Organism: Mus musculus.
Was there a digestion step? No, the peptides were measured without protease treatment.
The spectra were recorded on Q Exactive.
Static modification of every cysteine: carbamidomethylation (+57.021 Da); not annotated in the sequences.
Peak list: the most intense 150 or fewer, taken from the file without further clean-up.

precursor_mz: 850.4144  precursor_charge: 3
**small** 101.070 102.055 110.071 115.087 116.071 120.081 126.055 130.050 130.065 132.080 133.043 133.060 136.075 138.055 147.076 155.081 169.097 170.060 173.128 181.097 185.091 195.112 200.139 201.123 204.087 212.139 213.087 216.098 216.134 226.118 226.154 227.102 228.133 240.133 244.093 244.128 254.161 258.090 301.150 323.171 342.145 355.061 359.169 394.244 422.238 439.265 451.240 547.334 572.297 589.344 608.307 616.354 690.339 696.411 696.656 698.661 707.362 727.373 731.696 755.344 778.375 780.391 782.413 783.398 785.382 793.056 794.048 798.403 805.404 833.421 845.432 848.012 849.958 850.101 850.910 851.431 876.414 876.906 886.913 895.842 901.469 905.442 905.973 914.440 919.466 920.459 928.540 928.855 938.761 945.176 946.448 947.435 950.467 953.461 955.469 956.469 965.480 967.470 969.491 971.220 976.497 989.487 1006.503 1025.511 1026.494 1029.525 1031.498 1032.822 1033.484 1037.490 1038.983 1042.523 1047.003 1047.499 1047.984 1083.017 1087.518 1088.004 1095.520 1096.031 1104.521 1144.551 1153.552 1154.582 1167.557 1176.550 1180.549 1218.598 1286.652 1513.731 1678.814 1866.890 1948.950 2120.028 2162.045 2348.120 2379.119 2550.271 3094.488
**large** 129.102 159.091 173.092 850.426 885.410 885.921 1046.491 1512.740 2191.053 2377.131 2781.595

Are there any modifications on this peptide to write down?
No modification to report.

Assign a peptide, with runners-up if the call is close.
{"RPPPVCPPPKCPEPCPPQVWPG": "99%"}

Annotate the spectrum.
2191.053 -> b19, 2377.131 -> b20, 173.092 -> y2, 159.091 -> imm. W, 885.410 -> b15(2+), 1046.491 -> b18(2+), 1512.740 -> b13, 707.362 -> b6, 359.169 -> y3, 323.171 -> int(PPQ), 422.238 -> int(PPQV), 226.118 -> int(PQ), 1096.031 -> b19(2+), 254.161 -> b2, 101.070 -> imm. Q, 227.102 -> int(PE), 1180.549 -> b20-17(2+), 876.414 -> b15-18(2+), 258.090 -> int(CP), 1866.890 -> b16, 133.043 -> imm. C(cam), 102.055 -> imm. E, 805.404 -> b14(2+), 1087.518 -> b19-17(2+), 547.334 -> b5, 901.469 -> b8, 1513.731 -> b13 isotope, 228.133 -> int(QV), 690.339 -> b6-17, 195.112 -> int(PP), 1286.652 -> b11, 226.154 -> int(PK), 451.240 -> b8(2+), 1037.490 -> y9, 200.139 -> int(QV-28), 155.081 -> y2-18

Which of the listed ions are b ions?
b2, b5, b6, b8, b11, b13, b14, b15, b16, b18, b19 and b20.